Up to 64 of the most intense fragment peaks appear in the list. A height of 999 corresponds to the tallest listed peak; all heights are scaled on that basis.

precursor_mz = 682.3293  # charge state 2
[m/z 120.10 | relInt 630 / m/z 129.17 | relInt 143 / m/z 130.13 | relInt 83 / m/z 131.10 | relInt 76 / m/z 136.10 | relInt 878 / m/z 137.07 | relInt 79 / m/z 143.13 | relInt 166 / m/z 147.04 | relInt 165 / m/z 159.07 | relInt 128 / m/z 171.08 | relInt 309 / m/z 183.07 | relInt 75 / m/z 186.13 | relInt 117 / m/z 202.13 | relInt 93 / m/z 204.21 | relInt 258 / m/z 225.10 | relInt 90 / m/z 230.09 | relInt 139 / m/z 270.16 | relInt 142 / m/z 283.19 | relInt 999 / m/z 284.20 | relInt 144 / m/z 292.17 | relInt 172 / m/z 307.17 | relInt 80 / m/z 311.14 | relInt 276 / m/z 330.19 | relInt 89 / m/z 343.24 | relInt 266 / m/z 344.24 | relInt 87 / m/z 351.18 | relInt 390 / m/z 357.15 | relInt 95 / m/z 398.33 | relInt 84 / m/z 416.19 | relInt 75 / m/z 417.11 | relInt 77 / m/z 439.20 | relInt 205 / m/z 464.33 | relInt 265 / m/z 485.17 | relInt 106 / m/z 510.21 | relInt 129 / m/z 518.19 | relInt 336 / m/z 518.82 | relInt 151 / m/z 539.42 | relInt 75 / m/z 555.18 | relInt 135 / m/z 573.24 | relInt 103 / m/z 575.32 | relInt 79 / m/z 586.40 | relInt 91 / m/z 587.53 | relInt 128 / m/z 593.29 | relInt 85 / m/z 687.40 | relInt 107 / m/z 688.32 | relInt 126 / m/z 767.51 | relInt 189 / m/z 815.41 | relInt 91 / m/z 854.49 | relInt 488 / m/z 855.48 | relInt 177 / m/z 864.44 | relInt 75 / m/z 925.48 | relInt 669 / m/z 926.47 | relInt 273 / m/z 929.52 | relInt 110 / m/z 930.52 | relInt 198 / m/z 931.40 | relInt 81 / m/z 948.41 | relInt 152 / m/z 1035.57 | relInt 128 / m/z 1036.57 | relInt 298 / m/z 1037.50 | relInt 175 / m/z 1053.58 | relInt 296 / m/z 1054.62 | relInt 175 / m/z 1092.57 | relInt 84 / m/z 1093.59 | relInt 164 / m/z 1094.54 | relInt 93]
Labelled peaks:
mz,ion
129.17,y(1)-H2O
136.10,immonium Y
147.04,y(1)
186.13,y(2)-H2O
204.21,y(2)
283.19,a(2)
311.14,b(2)
351.18,y(3)
439.20,b(3)
464.33,y(4)
510.21,b(4)
575.32,y(5)-H2O
593.29,y(5)
767.51,y(7)
854.49,y(8)
855.48,y(8) 13C
925.48,y(9)
926.47,y(9) 13C
1035.57,y(10)-H2O
1036.57,y(10)-NH3
1037.50,y(10)-NH3 13C
1053.58,y(10)
1054.62,y(10) 13C
Matches: {"FYQASSSELFGK": "99%"}
Modifications: none
Calculated mass: 1362.6456 Da
Mass error: -1.1 ppm
Explained intensity: 55%
Bonds covered: 9 of 11
From protein: GDP-mannose 4,6-dehydratase (gmd, B8I1U4)
Protein's organism: Ruminiclostridium cellulolyticum
Residues the ladder does not order: F1-Y2

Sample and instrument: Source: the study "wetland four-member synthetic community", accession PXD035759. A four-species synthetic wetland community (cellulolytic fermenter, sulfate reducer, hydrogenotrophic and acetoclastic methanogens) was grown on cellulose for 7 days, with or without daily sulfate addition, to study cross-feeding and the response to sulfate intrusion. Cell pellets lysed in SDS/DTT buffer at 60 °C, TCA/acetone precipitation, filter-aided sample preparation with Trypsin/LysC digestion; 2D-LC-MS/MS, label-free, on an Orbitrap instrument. Protease: trypsin. Acquisition details: instrument LTQ Orbitrap Elite, fragmentation HCD. Fragment m/z values are accurate only to about 0.5.